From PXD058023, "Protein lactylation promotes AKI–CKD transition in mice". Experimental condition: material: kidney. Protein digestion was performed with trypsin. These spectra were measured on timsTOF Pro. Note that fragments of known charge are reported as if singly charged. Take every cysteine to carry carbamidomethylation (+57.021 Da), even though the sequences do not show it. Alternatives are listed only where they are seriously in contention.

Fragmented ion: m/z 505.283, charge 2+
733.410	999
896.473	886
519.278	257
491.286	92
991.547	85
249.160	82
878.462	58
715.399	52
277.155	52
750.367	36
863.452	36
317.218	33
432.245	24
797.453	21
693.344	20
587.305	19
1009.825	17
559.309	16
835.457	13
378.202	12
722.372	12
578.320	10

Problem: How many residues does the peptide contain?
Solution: 8 residues.

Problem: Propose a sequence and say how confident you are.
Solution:
1. IYK[hydroxyisobutyryl]SDGIK [probable]

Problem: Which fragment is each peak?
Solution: {"249.160": "a(2)", "277.155": "b(2)", "317.218": "y(3)", "378.202": "internal-YK[hydroxyisobutyryl]", "432.245": "y(4)", "491.286": "b(3)", "519.278": "y(5)", "578.320": "b(4)", "693.344": "b(5)", "715.399": "y(6)-H2O", "722.372": "a(6)", "733.410": "y(6)", "750.367": "b(6)", "835.457": "a(7)", "863.452": "b(7)", "878.462": "y(7)-H2O", "896.473": "y(7)"}

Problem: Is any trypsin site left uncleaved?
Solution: No.

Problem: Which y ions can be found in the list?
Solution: y3, y4, y5, y6 and y7.

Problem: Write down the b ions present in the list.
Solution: b2, b3, b4, b5, b6 and b7.